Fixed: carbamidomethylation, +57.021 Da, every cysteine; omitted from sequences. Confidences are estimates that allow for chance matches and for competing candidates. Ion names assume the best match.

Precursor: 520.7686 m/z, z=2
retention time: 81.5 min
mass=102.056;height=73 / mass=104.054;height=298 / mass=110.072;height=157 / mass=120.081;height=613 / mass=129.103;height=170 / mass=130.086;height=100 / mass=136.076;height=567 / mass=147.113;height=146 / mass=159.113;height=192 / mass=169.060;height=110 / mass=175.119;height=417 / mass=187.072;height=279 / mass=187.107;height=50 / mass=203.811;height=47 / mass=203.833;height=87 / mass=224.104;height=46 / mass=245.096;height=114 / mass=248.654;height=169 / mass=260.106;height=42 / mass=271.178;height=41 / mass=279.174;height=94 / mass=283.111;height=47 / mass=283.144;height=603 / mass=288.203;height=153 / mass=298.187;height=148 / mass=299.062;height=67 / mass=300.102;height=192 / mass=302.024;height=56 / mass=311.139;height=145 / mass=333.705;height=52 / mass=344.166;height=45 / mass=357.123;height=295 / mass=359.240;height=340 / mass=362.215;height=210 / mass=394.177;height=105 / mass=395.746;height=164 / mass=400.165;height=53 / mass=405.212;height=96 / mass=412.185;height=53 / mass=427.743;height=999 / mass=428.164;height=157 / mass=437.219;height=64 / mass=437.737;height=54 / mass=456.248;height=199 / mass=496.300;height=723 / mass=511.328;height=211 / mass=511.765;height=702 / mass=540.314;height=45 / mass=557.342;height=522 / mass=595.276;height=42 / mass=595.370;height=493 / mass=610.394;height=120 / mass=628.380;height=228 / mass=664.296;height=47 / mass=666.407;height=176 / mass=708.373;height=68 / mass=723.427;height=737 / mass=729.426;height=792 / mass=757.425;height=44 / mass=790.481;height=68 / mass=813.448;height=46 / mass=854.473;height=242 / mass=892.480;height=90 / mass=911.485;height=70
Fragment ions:
102.056 a1
104.054 imm(M)
110.072 imm(H)
169.060 b2-H2O
175.119 y1
187.072 b2
260.106 internal-MGA
271.178 y2-NH3
288.203 y2
298.187 y5²⁺
300.102 b3-H2O
333.705 y6²⁺
357.123 b4-H2O
359.240 y3
362.215 y7²⁺
427.743 y8²⁺
428.164 b5-H2O
456.248 y9²⁺
496.300 y4
511.765 precursor-H2O²⁺
595.370 y5
664.296 b7-H2O
666.407 y6
723.427 y7
854.473 y8
911.485 y9
Top candidate: EGMGAVHALR - firm, 99%
Mods: none
Elemental formula: C43H73N15O13S
Precursor mass error: -0.6 ppm
Share of listed intensity explained: 54%
Backbone bonds with an ion: 9 of 9
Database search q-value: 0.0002
Protein match: Titin (TTN, Q8WZ42)
Location: 31959-31968
Organism: Homo sapiens
Specificity: one end was not made by the enzyme
Order not shown by the fragments: none

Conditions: Organism: Homo sapiens. Experimental condition: run type: pooled QC; method: Q Exactive HF-X, label-free data-dependent acquisition, unfractionated. Enzymatic digestion was performed using trypsin. Fragmentation mode: HCD.